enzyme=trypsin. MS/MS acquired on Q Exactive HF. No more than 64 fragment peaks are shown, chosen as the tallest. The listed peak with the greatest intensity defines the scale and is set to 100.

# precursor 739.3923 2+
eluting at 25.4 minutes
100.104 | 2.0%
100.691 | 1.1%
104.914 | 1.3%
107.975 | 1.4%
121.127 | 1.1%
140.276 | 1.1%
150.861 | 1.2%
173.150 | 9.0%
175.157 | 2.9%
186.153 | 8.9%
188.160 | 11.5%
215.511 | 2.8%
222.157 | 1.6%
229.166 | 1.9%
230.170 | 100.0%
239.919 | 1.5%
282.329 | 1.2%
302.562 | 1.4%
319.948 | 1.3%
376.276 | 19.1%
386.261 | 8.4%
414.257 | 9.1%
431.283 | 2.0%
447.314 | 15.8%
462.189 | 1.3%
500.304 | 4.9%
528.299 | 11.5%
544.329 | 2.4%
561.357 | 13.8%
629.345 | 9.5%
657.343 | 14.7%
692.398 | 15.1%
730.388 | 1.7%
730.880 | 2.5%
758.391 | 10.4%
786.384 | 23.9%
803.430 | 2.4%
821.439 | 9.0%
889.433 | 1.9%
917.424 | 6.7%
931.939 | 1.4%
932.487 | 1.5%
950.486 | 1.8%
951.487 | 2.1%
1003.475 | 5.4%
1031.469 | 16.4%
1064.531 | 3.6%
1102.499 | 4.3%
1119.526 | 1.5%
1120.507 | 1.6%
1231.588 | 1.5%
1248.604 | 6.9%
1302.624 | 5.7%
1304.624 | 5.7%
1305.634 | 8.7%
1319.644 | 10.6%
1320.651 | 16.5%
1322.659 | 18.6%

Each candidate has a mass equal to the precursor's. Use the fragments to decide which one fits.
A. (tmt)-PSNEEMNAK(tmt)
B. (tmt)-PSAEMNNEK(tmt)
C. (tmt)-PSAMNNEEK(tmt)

The answer is A. Matched fragment ions of the b and y series: 14 for A, 4 for B and 5 for C.

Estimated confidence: 0.99
Ions assigned: y1 376.276, y2 447.314, y3 561.357, y4 692.398, y5 821.439, y6 950.486, y7 1064.531, b2 414.257, b3 528.299, b4 657.343, b5 786.384, b6 917.424, b7 1031.469, b8 1102.499, y3-NH3 544.329, y5-H2O 803.430, a2 386.261, a3 500.304, a4 629.345, a5 758.391, a6 889.433, a7 1003.475, parent-H2O++ 730.388, parent-NH3++ 730.880, tag ion 230.170, y6 M+1 951.487